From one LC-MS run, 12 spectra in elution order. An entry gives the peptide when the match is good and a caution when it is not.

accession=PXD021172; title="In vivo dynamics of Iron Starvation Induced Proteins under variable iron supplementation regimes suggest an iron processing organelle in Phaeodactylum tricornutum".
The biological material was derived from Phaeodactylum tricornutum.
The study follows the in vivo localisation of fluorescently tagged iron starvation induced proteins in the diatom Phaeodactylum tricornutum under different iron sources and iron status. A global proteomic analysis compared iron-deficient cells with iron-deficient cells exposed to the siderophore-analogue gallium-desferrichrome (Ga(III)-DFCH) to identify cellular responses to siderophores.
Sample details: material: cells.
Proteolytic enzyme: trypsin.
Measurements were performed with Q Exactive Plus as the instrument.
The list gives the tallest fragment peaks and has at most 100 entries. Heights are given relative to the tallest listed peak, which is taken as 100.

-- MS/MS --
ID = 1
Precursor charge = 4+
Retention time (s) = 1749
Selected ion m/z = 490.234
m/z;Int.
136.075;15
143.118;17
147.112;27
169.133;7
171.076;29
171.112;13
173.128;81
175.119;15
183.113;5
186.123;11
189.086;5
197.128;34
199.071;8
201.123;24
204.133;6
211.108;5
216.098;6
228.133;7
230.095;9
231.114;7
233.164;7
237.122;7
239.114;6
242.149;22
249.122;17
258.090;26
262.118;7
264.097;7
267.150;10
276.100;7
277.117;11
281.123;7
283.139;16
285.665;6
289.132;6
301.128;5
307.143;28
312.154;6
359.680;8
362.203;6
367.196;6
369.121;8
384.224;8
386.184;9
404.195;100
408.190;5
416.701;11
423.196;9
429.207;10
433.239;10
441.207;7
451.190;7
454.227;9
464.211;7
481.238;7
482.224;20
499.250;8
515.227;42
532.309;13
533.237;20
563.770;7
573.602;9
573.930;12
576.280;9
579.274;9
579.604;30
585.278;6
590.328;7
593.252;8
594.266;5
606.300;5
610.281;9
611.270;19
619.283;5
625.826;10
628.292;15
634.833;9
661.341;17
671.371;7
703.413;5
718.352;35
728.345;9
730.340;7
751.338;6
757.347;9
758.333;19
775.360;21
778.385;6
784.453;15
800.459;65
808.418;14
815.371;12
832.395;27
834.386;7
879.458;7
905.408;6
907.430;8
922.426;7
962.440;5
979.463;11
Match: [Carbamidomethyl]-VQSMLSEFFNGKEPC[Carbamidomethyl]K, tentative; or VQSM[Carbamidomethyl]LSEFFNGKEPC[Carbamidomethyl]K, speculative
Peaks accounted for for the first candidate:
147.112 y1 +K
307.143 y2 +C[Carbamidomethyl]
404.195 y3 +P
533.237 y4 +E
718.352 y6 +GK
359.680 y6++
416.701 y7++ +N
563.770 y9++ +FF
628.292 y10++ +E
728.345 y12++ +LS
289.132 y2-H2O
386.184 y3-H2O
515.227 y4-H2O
408.190 y7-NH3++
619.283 y10-H2O++
979.463 parent++
429.207 int(NGKE)

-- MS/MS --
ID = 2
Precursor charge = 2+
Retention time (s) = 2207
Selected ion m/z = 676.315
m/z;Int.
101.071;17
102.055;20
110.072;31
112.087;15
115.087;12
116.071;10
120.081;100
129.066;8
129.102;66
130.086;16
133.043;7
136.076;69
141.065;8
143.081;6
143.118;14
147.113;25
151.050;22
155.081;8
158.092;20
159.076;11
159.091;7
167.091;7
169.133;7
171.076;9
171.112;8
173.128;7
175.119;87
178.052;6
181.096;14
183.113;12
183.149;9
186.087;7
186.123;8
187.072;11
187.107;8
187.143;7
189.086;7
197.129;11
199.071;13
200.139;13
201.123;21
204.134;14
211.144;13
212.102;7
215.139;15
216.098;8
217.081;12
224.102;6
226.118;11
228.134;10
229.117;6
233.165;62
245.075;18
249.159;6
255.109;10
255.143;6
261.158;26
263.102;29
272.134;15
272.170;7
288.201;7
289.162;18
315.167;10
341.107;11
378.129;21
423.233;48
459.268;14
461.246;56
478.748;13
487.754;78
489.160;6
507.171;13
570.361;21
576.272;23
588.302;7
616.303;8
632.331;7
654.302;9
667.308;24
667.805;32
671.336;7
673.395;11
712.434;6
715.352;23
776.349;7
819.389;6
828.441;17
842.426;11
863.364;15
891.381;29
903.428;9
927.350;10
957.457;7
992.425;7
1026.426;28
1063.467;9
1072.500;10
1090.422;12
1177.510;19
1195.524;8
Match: [Formyl]-YADELRDTANR, fair
Peaks accounted for:
175.119 y1 +R
289.162 y2 +N
461.246 y4 +TA
576.272 y5 +D
423.233 y7++ +LR
487.754 y8++ +E
263.102 b2 +[Formyl]-YA
378.129 b3 +D
507.171 b4 +E
776.349 b6 +LR
891.381 b7 +D
992.425 b8 +T
1063.467 b9 +A
1177.510 b10 +N
158.092 y1-NH3
272.134 y2-NH3
715.352 y6-NH3
478.748 y8-H2O++
1072.500 y9-NH3
489.160 b4-H2O
667.308 parent-H2O++
667.805 parent-NH3++
102.055 immonium E
112.087 immonium R-NH3
136.076 immonium Y

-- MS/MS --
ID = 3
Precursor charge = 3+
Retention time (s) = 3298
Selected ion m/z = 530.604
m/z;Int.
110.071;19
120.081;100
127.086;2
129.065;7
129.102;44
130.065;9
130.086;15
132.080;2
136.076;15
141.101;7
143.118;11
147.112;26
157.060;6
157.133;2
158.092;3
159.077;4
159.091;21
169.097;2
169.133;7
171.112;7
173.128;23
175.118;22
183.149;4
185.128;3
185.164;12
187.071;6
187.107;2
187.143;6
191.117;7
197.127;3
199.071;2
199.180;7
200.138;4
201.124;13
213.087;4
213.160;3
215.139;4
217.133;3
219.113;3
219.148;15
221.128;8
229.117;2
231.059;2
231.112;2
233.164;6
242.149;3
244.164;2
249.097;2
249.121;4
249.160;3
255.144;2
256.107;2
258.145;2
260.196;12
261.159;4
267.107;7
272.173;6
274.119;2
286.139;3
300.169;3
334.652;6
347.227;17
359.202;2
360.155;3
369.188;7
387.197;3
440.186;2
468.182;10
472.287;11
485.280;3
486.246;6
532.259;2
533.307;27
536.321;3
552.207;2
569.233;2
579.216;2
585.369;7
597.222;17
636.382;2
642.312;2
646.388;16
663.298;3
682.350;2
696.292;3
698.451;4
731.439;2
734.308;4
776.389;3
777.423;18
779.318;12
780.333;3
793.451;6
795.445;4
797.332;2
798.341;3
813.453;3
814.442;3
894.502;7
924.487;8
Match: [Carbamidomethyl]-GSEHEVTFLWSLK, tentative; or GSEH[Carbamidomethyl]EVTFLWSLK, speculative; or GSE[Carbamidomethyl]HEVTFLWSLK, speculative
Peaks accounted for for the first candidate:
147.112 y1 +K
260.196 y2 +L
347.227 y3 +S
533.307 y4 +W
646.388 y5 +L
793.451 y6 +F
894.502 y7 +T
468.182 b4
597.222 b5 +E
696.292 b6 +V
797.332 b7 +T
129.102 y1-H2O
130.086 y1-NH3
579.216 b5-H2O
440.186 a4
173.128 int(VT-CO)
201.124 int(VT)
221.128 int(TF-CO)
229.117 int(EV)
231.112 int(TF-H2O)
233.164 int(FL-CO)
249.097 int(EH-H2O)
249.121 int(TF)
256.107 int(WS-H2O)
261.159 int(FL)
267.107 int(EH)
272.173 int(LW-CO)
274.119 int(WS)
300.169 int(LW)
110.071 immonium H
120.081 immonium F
159.091 immonium W

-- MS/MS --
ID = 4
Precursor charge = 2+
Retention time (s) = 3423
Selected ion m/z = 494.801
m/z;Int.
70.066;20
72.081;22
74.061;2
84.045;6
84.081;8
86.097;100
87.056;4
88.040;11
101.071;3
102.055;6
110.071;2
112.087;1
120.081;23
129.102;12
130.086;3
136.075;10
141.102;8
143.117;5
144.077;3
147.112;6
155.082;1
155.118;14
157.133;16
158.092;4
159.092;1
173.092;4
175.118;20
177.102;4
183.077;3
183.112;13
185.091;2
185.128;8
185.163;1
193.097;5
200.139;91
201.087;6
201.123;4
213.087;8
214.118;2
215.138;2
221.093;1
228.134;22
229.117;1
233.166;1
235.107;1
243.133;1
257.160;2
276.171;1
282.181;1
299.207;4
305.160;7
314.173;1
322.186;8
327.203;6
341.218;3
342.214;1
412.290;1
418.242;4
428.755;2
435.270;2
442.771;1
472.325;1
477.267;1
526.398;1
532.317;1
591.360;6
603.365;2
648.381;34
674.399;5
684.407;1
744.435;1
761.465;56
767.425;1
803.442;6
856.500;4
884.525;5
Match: VQLGGVLFR, fair
Peaks accounted for:
175.118 y1 +R
322.186 y2 +F
435.270 y3 +L
591.360 y5 +GV
648.381 y6 +G
761.465 y7 +L
228.134 b2 +VQ
341.218 b3 +L
158.092 y1-NH3
305.160 y2-NH3
418.242 y3-NH3
744.435 y7-NH3
200.139 a2
214.118 int(GGV)
327.203 int(LGGV)
72.081 immonium V
84.045 immonium Q-NH3
86.097 immonium L/I
101.071 immonium Q
112.087 immonium R-NH3
120.081 immonium F

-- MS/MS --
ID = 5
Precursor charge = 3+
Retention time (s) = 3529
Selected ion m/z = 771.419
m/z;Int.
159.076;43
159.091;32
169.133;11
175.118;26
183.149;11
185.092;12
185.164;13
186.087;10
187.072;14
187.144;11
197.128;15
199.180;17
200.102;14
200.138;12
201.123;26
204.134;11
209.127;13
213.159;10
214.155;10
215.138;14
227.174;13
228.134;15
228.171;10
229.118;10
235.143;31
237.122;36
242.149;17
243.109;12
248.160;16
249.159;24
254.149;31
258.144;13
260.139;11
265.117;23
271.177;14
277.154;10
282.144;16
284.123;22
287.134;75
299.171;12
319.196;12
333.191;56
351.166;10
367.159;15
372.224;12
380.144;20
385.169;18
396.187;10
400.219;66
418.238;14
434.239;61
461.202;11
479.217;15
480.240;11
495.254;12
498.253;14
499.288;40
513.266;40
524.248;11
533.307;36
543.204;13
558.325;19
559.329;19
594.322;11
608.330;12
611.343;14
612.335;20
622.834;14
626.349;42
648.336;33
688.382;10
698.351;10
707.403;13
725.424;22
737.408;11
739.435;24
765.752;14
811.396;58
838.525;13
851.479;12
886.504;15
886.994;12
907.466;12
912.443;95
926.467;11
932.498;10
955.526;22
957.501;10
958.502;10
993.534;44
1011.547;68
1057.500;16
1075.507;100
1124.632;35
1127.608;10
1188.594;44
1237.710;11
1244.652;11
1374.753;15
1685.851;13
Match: SAQIVKPGETILYTYDVTWK, good
Peaks accounted for:
333.191 y2 +WK
434.239 y3 +T
533.307 y4 +V
648.336 y5 +D
811.396 y6 +Y
912.443 y7 +T
1075.507 y8 +Y
1188.594 y9 +L
1685.851 y14
907.466 y15++ +K
159.076 b2 +SA
287.134 b3 +Q
400.219 b4 +I
499.288 b5 +V
1011.547 b10
1124.632 b11 +I
1237.710 b12 +L
1057.500 y8-H2O
707.403 b7-NH3
993.534 b10-H2O
372.224 a4
185.164 int(IV-CO)
187.072 int(GE)
187.144 int(TI-CO)
197.128 int(TI-H2O)
199.180 int(IL-CO)
200.102 int(AQ)
201.123 int(VT)
213.159 int(IV)
214.155 int(QI-CO)
215.138 int(TI)
227.174 int(IL)
228.171 int(VK)
237.122 int(YT-CO)
242.149 int(QI)
249.159 int(LY-CO)
265.117 int(YT)
277.154 int(LY)
284.123 int(PGE)
380.144 int(TYD)
385.169 int(PGET)
498.253 int(PGETI)
543.204 int(YTYD)
611.343 int(PGETIL)
159.091 immonium W

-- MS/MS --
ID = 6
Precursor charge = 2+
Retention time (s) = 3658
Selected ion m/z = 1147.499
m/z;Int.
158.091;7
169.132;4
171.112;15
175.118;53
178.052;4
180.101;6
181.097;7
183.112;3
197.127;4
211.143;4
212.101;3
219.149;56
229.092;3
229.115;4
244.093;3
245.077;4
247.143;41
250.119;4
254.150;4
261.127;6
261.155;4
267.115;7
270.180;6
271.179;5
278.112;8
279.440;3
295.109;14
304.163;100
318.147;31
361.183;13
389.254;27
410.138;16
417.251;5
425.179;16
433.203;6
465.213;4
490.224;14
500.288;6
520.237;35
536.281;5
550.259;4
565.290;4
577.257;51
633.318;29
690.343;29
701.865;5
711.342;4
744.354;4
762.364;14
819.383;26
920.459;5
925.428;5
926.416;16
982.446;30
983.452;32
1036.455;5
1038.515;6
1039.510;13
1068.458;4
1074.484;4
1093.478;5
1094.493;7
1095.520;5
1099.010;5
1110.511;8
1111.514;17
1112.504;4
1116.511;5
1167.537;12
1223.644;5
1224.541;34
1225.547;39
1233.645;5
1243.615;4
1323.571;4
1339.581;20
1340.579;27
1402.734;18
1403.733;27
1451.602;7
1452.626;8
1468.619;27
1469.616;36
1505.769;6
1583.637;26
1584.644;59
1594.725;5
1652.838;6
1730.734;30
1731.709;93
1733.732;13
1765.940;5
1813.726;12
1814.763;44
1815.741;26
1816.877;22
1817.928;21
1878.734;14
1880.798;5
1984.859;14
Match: FVGLM[Oxidation]FDEDNQYELSEE[Carbamidomethyl]R, fair
Peaks accounted for:
175.118 y1 +R
361.183 y2 +E[Carbamidomethyl]
490.224 y3 +E
577.257 y4 +S
690.343 y5 +L
819.383 y6 +E
982.446 y7 +Y
1110.511 y8 +Q
1224.541 y9 +N
1339.581 y10 +D
1468.619 y11 +E
1583.637 y12 +D
1730.734 y13 +F
247.143 b2 +FV
304.163 b3 +G
417.251 b4 +L
711.342 b6 +M[Oxidation]F
158.091 y1-NH3
1093.478 y8-NH3
1451.602 y11-NH3
500.288 b5-CH4SO
219.149 a2
389.254 a4
270.180 int(VGL)
318.147 int(GLM[Oxidation])
410.138 int(M[Oxidation]FD)
465.213 int(GLM[Oxidation]F)
983.452 y7 iso1
1225.547 y9 iso1
1340.579 y10 iso1
1469.616 y11 iso1

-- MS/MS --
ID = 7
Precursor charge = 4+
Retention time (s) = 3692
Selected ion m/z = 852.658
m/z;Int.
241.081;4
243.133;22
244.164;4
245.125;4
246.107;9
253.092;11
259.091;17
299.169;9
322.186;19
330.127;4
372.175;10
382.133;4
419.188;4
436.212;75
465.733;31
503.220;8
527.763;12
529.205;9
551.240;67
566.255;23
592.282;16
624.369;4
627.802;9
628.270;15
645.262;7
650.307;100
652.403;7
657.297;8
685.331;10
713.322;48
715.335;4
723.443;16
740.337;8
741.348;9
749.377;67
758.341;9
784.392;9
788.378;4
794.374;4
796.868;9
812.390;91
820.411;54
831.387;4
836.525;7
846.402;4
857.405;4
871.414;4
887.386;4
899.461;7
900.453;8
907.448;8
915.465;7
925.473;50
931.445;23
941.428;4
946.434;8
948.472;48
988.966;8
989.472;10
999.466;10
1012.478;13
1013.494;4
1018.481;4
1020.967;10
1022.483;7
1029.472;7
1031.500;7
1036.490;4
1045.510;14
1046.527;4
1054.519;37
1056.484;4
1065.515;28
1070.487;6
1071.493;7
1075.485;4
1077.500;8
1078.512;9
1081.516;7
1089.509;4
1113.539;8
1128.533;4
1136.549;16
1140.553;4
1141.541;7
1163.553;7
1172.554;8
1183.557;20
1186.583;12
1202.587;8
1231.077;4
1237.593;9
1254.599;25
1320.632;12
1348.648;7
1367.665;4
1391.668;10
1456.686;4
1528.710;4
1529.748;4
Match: no reliable match

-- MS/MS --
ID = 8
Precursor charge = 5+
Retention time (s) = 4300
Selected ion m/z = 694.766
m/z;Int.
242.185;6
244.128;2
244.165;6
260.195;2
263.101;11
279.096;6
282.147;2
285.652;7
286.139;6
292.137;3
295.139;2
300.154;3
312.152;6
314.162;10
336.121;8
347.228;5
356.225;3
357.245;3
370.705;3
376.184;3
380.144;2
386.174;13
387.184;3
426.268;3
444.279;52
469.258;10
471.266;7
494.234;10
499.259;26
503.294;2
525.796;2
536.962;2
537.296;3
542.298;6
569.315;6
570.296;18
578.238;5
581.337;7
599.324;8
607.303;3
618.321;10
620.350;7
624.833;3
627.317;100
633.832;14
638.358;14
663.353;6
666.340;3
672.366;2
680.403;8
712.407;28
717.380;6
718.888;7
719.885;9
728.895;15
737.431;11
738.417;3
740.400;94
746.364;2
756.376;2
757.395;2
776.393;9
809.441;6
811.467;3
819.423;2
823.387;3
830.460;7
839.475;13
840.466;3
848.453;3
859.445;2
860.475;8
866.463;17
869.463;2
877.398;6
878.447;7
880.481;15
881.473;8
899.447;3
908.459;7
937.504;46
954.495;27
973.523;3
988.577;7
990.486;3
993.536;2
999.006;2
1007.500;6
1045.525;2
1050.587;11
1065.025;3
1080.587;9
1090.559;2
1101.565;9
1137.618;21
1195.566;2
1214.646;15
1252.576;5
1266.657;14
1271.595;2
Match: RDNIAGLVDFLKNPTTYDGLESIAEVH[Carbamidomethyl]PSIK, fair; or RDNIAGLVDFLKNPTTYDGLESIAE[Carbamidomethyl]VHPSIK, speculative
Peaks accounted for for the first candidate:
260.195 y2 +IK
347.228 y3 +S
444.279 y4 +P
638.358 y5 +H[Carbamidomethyl]
737.431 y6 +V
866.463 y7 +E
937.504 y8 +A
469.258 y8++
1050.587 y9 +I
525.796 y9++
1137.618 y10 +S
569.315 y10++
1266.657 y11 +E
633.832 y11++
718.888 y13++ +GL
776.393 y14++ +D
908.459 y16++ +TY
1007.500 y18++ +PT
386.174 b3 +RDN
499.259 b4 +I
570.296 b5 +A
285.652 b5++
627.317 b6 +G
314.162 b6++
740.400 b7 +L
370.705 b7++
839.475 b8 +V
954.495 b9 +D
1101.565 b10 +F
1214.646 b11 +L
728.895 b13++ +KN
242.185 y2-H2O
426.268 y4-H2O
620.350 y5-H2O
848.453 y7-H2O
624.833 y11-H2O++
899.447 y16-H2O++
663.353 b12-NH3++
719.885 b13-H2O++
819.423 b15-NH3++
869.463 b16-H2O++
471.266 a4
542.298 a5
599.324 a6
712.407 a7
263.101 int(DF)
279.096 int(YD)
286.139 int(DGL)
292.137 int(H[Carbamidomethyl]P)
300.154 int(PTT)
356.225 int(LKN)
376.184 int(DFL)
380.144 int(TYD)
387.184 int(GLES)
494.234 int(AEVH[Carbamidomethyl])
503.294 int(FLKN)
578.238 int(PTTYD)

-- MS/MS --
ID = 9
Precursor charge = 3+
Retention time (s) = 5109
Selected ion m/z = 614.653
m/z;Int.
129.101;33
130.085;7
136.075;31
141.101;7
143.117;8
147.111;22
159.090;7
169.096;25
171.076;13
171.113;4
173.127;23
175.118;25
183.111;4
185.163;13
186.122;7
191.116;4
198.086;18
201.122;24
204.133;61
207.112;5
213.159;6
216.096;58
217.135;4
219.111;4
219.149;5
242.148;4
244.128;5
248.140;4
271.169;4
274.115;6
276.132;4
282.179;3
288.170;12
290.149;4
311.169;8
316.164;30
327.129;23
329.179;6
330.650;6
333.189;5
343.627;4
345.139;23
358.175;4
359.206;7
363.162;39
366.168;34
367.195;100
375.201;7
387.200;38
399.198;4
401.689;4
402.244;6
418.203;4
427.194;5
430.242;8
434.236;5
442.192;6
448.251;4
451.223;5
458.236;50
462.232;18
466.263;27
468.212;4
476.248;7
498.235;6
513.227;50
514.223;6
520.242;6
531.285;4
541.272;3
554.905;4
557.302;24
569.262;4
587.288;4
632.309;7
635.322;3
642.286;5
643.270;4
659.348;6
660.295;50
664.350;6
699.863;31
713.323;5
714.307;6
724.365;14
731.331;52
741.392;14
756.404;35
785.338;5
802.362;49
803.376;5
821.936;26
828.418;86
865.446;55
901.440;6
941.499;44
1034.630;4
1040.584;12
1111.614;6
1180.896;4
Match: [Carbamidomethyl]-ASEPAFAAVLSQFVYGK, fair
Peaks accounted for:
147.111 y1 +K
204.133 y2 +G
367.195 y3 +Y
466.263 y4 +V
741.392 y6 +QF
828.418 y7 +S
941.499 y8 +L
1040.584 y9 +V
1111.614 y10 +A
216.096 b2 +[Carbamidomethyl]-AS
345.139 b3 +E
442.192 b4 +P
513.227 b5 +A
660.295 b6 +F
731.331 b7 +A
802.362 b8 +A
901.440 b9 +V
129.101 y1-H2O
130.085 y1-NH3
186.122 y2-H2O
448.251 y4-H2O
724.365 y6-NH3
198.086 b2-H2O
327.129 b3-H2O
642.286 b6-H2O
713.323 b7-H2O
141.101 int(PA-CO)
143.117 int(AV-CO)
169.096 int(PA)
171.113 int(AV)
173.127 int(LS-CO)
183.111 int(LS-H2O)
185.163 int(VL-CO)
191.116 int(AF-CO)
201.122 int(LS)
213.159 int(VL)
219.111 int(AF)
242.148 int(AAV)
248.140 int(QF-CO)
276.132 int(QF)
290.149 int(AFA)
311.169 int(LSQ-H2O)
316.164 int(PAF)
329.179 int(LSQ)
363.162 int(SQF)
375.201 int(QFV)
387.200 int(PAFA)
458.236 int(PAFAA)
462.232 int(SQFV)
476.248 int(LSQF)
557.302 int(PAFAAV)
136.075 immonium Y

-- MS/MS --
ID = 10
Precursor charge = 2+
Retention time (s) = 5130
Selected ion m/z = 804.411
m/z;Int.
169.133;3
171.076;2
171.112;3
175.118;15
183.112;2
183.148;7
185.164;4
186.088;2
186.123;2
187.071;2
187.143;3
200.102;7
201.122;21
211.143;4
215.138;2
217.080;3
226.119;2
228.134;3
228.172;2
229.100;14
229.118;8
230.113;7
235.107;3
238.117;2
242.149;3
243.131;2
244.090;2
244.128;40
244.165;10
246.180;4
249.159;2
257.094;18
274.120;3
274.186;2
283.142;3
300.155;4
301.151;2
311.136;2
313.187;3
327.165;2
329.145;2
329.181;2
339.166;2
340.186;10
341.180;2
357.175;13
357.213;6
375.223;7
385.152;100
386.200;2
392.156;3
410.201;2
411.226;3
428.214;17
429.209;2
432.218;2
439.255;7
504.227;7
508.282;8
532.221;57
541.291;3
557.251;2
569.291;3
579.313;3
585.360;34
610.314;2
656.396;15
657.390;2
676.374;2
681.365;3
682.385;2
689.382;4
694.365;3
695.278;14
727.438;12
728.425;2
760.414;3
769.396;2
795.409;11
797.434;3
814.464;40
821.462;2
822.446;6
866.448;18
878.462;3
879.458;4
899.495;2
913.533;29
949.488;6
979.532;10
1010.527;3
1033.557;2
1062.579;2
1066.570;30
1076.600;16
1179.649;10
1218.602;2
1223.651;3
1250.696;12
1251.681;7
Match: C[Pyro-carbamidomethyl]IQFYVSAAPIEVK, fair
Peaks accounted for:
246.180 y2 +VK
375.223 y3 +E
585.360 y5 +PI
656.396 y6 +A
727.438 y7 +A
814.464 y8 +S
913.533 y9 +V
1076.600 y10 +Y
1223.651 y11 +F
257.094 b2 +C[Pyro-carbamidomethyl]I
385.152 b3 +Q
532.221 b4 +F
695.278 b5 +Y
228.172 y2-H2O
357.213 y3-H2O
797.434 y8-NH3
229.100 a2
504.227 a4
795.409 parent-H2O++
183.148 int(PI-CO)
201.122 int(EV-CO)
211.143 int(PI)
215.138 int(IE-CO)
229.118 int(EV)
230.113 int(SAA)
242.149 int(IQ)
243.131 int(IE)
283.142 int(FY-CO)
311.136 int(FY)
327.165 int(SAAP)
329.181 int(VSAA)
340.186 int(PIE)
411.226 int(APIE)
439.255 int(PIEV)

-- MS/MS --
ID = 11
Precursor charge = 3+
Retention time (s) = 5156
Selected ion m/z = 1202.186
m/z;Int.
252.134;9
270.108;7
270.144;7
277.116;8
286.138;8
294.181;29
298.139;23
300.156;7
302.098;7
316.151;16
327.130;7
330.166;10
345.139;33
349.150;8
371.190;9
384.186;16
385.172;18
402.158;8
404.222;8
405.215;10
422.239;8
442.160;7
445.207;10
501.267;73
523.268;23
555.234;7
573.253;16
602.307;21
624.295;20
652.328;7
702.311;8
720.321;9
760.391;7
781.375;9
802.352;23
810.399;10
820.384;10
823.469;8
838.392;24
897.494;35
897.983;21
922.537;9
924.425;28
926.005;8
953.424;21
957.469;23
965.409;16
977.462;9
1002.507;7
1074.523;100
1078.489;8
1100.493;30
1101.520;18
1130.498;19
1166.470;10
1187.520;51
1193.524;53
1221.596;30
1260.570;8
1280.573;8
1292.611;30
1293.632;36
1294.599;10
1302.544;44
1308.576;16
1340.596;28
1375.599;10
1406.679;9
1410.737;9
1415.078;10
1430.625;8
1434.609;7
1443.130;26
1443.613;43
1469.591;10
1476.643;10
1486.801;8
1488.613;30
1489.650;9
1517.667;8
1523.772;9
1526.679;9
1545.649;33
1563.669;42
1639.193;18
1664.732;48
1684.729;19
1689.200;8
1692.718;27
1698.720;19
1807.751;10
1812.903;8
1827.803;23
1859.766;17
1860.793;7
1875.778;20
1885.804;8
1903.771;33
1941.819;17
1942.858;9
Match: DITGGEFPGDFRNDYIDFGWDSFDE[Carbamidomethyl]ETQFK, fair
Peaks accounted for:
294.181 y2 +FK
422.239 y3 +Q
652.328 y5 +ET
838.392 y6 +E[Carbamidomethyl]
953.424 y7 +D
1100.493 y8 +F
1187.520 y9 +S
1302.544 y10 +D
1488.613 y11 +W
1545.649 y12 +G
1692.718 y13 +F
1807.751 y14 +D
1308.576 y20++
1443.130 y23++ +PGD
330.166 b3 +DIT
573.253 b6 +GGE
720.321 b7 +F
1292.611 b12
1684.729 b15 +NDY
405.215 y3-NH3
820.384 y6-H2O
1434.609 y23-NH3++
555.234 b6-H2O
702.311 b7-H2O
270.108 int(PGD)
345.139 int(TGGE)

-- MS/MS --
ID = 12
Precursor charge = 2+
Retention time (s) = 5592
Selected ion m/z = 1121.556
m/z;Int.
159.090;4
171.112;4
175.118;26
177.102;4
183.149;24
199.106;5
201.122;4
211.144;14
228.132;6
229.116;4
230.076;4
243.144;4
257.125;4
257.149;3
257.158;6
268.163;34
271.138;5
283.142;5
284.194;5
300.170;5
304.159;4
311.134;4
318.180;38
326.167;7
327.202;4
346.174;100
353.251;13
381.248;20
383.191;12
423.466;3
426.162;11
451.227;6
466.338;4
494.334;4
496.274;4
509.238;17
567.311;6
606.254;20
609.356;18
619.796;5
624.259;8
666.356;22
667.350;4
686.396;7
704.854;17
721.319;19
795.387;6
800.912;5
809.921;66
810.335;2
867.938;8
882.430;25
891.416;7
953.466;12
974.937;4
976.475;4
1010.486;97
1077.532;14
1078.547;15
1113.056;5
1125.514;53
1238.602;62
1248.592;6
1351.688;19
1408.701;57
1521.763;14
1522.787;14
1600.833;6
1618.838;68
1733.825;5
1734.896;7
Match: [Formyl]-LGFYDPLGLLDGASESKFER, good
Peaks accounted for:
175.118 y1 +R
304.159 y2 +E
451.227 y3 +F
666.356 y5 +SK
795.387 y6 +E
882.430 y7 +S
953.466 y8 +A
1010.486 y9 +G
1125.514 y10 +D
1238.602 y11 +L
619.796 y11++
1351.688 y12 +L
1408.701 y13 +G
704.854 y13++
1521.763 y14 +L
1618.838 y15 +P
809.921 y15++
199.106 b2 +[Formyl]-LG
346.174 b3 +F
509.238 b4 +Y
624.259 b5 +D
721.319 b6 +P
891.416 b8 +LG
667.350 y12-H2O++
1600.833 y15-H2O
800.912 y15-H2O++
606.254 b5-H2O
171.112 a2
318.180 a3
1113.056 parent-NH3++
183.149 int(PL-CO)
201.122 int(LD-CO)
211.144 int(PL)
229.116 int(LD)
268.163 int(PLG)
284.194 int(LGL)
326.167 int(DPL)
381.248 int(PLGL)
383.191 int(DPLG)
426.162 int(FYD)
494.334 int(PLGLL)
609.356 int(PLGLLD)